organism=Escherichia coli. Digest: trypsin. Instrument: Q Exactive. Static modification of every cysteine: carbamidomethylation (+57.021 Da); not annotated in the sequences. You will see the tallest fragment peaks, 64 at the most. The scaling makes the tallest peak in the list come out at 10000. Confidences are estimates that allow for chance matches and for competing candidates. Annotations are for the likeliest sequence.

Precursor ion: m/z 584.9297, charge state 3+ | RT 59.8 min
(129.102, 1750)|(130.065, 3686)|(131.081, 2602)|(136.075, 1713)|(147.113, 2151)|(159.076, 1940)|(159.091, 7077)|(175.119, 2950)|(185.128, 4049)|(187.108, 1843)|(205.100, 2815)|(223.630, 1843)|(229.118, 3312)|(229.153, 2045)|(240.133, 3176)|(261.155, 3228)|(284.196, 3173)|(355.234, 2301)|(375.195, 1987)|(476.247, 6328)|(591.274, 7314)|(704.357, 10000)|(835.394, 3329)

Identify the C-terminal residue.
Residue: lysine (K).

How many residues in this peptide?
It has 15 residues.

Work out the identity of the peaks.
y1+ 147.11, y2+ 261.16, y2++ 131.08, y3+ 375.20, y4+ 476.25, y5+ 591.27, y6+ 704.36, y7+ 835.39, b2+ 159.08, y1-H2O+ 129.10, b3-H2O+ 240.13, SV internal 187.11, VE internal 229.12, imm(W) 159.09

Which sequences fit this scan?
ASVEDWETMIDTNNK (very strong)

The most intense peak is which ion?
m/z 704.357 represents y6+, namely the last 6 residues (IDTNNK), charge 1+.

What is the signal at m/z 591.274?
The peak at m/z 591.274 is assigned to y5+, which represents the last 5 residues (DTNNK), charge 1+.

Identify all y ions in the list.
y1, y2, y3, y4, y5, y6 and y7.

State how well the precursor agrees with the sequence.
Since the calculated m/z is 584.9297, the error works out to 0.0 ppm.